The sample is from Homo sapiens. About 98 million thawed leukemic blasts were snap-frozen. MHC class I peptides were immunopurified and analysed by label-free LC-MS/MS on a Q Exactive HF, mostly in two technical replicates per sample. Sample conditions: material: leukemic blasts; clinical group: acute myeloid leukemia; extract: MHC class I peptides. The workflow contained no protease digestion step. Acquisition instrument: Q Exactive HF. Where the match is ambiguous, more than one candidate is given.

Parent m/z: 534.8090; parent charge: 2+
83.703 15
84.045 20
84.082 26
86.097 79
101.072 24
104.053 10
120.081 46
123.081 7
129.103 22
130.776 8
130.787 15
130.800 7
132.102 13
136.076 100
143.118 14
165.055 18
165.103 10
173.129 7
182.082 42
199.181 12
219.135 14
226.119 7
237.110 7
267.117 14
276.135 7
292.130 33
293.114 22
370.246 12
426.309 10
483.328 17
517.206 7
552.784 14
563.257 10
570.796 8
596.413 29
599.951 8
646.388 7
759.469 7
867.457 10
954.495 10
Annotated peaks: 182.082 -> y1, 370.246 -> b4, 483.328 -> b5, 596.413 -> b6, 759.469 -> b7, 292.130 -> y2-H2O, 293.114 -> y2-NH3, 143.118 -> a2, 426.309 -> int. KAII, 84.045 -> Imm-Q-NH3, 84.082 -> Imm-K-NH3, 86.097 -> Imm-L/I, 101.072 -> Imm-Q, 136.076 -> Imm-Y
Best hit: AVKAIIYQY (99%)
Elemental formula: C52H81N11O13; Precursor mass error: +1.8 ppm; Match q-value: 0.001; Taxon: Homo sapiens; Observed mass: 1067.603 Da; Residues whose order the peaks leave open: A1-A4